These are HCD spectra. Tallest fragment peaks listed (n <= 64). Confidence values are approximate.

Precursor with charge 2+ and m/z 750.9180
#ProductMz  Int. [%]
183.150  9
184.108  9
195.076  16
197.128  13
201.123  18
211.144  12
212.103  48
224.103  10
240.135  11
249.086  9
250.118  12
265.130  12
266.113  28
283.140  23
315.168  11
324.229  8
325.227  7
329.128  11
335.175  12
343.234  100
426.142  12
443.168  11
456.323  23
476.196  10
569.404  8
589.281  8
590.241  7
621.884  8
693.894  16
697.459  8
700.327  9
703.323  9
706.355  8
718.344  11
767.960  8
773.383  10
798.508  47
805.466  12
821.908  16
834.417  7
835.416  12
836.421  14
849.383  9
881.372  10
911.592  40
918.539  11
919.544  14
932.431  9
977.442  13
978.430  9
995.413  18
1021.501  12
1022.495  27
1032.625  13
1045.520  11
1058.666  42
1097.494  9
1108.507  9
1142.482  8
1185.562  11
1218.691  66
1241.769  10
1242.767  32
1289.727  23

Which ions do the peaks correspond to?
y3 at 343.234, y5 at 569.404, y6 at 697.459, y7 at 798.508, y8 at 911.592, y9 at 1058.666, y10 at 1218.691, y11 at 1289.727, y12++ at 693.894, b2 at 212.103, b3 at 283.140, b4 at 443.168, b5 at 590.241, b6 at 703.323, b8 at 932.431, b9 at 1045.520, b2-NH3 at 195.076, b3-H2O at 265.130, b3-NH3 at 266.113, b4-NH3 at 426.142, a2 at 184.108, internal-LP-CO at 183.150, internal-PV at 197.128, internal-LP at 211.144, internal-LLP at 324.229, internal-PAC[Carbamidomethyl] at 329.128, internal-PAC[Carbamidomethyl]F at 476.196, internal-PAC[Carbamidomethyl]FI at 589.281

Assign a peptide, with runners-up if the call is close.
NPAC[Carbamidomethyl]FITQLLPVK, probability 0.99

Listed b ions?
b2, b3, b4, b5, b6, b8 and b9.

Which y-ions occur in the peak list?
y3, y5, y6, y7, y8, y9, y10, y11 and y12.

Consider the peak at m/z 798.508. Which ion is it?
m/z 798.508 is due to y7, that is, the last 7 residues (TQLLPVK), charge 1+.

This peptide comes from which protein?
Alpha-galactosidase A (GLA, P06280), residues 379 to 391.